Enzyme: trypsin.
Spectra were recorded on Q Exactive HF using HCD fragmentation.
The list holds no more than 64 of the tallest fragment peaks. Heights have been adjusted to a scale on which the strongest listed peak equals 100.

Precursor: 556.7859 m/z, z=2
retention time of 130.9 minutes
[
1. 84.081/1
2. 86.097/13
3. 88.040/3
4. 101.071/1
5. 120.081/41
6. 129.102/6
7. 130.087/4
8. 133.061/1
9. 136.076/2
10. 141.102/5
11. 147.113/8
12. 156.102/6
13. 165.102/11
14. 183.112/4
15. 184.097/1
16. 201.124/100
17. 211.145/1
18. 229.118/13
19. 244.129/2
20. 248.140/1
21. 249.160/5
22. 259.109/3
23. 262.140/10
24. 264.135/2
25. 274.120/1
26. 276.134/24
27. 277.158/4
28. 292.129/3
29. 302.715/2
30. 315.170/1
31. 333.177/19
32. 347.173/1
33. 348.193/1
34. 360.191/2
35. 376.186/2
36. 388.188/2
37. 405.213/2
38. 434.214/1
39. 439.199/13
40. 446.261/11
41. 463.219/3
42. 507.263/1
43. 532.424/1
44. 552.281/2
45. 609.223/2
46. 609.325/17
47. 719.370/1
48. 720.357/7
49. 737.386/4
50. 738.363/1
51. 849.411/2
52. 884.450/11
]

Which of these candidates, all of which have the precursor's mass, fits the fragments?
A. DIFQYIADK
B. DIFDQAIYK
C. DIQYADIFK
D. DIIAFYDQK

A (DIFQYIADK). Matched ions (b and y): 9 for A, 5 for B, 3 for C and 3 for D.

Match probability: 0.99
Peak assignments:
imm. K-NH3 84.08
imm. L/I 86.10
a(1) 88.04
imm. Q 101.07
imm. F 120.08
y(1)-H2O 129.10
y(1)-NH3 130.09
imm. Y 136.08
y(1) 147.11
a(2) 201.12
b(2) 229.12
y(2)-H2O 244.13
int(FQ-CO) 248.14
y(2) 262.14
int(QY-CO) 264.14
int(FQ) 276.13
int(QY) 292.13
y(3)-H2O 315.17
y(3) 333.18
a(3) 348.19
y(6)-H2O++ 360.19
b(3) 376.19
int(QYI) 405.21
y(7)-NH3++ 434.21
int(FQY) 439.20
y(4) 446.26
int(YIAD) 463.22
int(IFQY) 552.28
y(5) 609.33
y(6)-H2O 719.37
y(6)-NH3 720.36
y(6) 737.39
y(7) 884.45